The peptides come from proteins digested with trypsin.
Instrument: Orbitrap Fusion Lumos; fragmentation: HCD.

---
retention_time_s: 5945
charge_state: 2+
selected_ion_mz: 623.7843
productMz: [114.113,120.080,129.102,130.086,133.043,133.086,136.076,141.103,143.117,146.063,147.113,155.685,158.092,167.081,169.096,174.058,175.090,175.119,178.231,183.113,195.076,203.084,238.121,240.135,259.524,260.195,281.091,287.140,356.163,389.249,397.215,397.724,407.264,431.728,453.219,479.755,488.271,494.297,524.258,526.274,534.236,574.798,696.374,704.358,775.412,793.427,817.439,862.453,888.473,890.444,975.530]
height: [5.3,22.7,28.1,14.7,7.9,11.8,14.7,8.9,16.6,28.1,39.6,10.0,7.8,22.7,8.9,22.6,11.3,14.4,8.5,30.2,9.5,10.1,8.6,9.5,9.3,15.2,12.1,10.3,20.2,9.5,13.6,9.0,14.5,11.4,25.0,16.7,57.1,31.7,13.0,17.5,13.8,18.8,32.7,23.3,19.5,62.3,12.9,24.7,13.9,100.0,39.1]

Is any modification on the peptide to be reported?
Yes; acetylation on the N-terminus and phosphorylation on S3.

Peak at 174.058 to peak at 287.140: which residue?
The two peaks differ by 113.082; this matches leucine or isoleucine (L/I), residue mass 113.084.

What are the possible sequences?
[Acetyl]-MLS[Phospho]PAMSFLK
How sure: 99%

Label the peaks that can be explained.
120.080 (Imm-F), 129.102 (y1-18), 130.086 (y1-17), 141.103 (internal PA-28), 146.063 (a1), 147.113 (y1), 169.096 (internal PA), 174.058 (b1), 175.090 (internal AM-28), 203.084 (internal AM), 260.195 (y2), 281.091 (internal LS[Phospho]), 287.140 (b2), 356.163 (b3-98), 397.215 (y7^2), 407.264 (y3), 431.728 (y8-98^2), 453.219 (b4-98), 488.271 (y9-98^2), 494.297 (y4), 524.258 (b5-98), 534.236 (internal PAMSF), 574.798 (parent-98^2), 696.374 (y6), 775.412 (y7-18), 793.427 (y7), 862.453 (y8-98), 975.530 (y9-98)

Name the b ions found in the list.
b1 and b2.